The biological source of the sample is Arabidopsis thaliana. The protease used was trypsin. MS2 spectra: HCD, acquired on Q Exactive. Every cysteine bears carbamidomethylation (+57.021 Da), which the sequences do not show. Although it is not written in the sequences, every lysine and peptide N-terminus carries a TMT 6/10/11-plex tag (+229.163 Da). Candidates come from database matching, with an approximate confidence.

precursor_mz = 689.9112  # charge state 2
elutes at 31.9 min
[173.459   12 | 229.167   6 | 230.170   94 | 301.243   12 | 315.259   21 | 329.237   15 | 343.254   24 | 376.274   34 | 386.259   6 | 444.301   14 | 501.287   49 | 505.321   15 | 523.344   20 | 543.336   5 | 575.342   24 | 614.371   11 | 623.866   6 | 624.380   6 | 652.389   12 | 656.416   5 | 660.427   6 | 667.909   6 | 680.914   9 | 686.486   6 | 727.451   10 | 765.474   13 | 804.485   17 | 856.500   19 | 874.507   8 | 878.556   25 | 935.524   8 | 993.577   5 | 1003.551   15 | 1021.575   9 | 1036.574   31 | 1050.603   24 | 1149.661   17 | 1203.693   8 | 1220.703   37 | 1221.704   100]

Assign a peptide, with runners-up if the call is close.
ITMIWEK, 0.95

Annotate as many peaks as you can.
mz,ion
230.170,tag ion
376.274,y1+
1036.574,y6+
343.254,b1+
575.342,b3+
315.259,a1+
856.500,b5-H2O+
804.485,y4+
1003.551,b6+
505.321,y2+
444.301,b2+
680.914,precursor-H2O++
935.524,y5+
874.507,b5+
Looks chimeric with: VGDILEFK, charge 2, m/z 689.92; its peaks: b2+ 386.259, b3+ 501.287, y2+ 523.344, b4+ 614.371, y3+ 652.389, y4+ 765.474, y5+ 878.556, y6+ 993.577, y7+ 1050.603